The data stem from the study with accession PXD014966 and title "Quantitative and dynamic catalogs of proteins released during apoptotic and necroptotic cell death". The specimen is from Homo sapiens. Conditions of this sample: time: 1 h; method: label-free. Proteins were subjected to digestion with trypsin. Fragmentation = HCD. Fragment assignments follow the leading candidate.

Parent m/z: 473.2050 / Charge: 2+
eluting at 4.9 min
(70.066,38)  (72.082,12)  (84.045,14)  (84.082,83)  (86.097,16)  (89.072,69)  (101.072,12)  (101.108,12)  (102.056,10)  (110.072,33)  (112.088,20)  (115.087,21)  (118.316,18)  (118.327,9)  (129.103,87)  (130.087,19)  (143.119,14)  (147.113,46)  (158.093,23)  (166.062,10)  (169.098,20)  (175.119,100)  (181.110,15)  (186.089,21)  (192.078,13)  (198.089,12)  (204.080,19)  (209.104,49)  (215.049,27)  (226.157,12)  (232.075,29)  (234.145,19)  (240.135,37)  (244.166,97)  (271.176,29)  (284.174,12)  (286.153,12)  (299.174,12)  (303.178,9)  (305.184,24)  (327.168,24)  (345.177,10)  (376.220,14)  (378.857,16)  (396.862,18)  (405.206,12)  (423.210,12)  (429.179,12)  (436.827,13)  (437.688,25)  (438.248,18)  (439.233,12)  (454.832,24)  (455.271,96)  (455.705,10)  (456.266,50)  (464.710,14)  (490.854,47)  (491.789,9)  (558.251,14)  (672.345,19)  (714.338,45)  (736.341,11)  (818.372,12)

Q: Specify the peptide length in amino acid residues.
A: Peptide length = 8 residues.

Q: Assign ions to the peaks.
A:
72.08 → imm V
84.08 → imm K-NH3
101.11 → imm K
110.07 → imm H
129.10 → y1-H2O
130.09 → y1-NH3
147.11 → y1
204.08 → a2
232.08 → b2
284.17 → y2
429.18 → y7-NH3²⁺
437.69 → y7²⁺
558.25 → y4
714.34 → y6

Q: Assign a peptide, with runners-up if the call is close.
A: AC(cam)GVNC(cam)HK
Est. probability: 0.99

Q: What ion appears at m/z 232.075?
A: The ion b2 accounts for m/z 232.075: the first 2 residues (AC), charge 1+.

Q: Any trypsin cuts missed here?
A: No missed sites.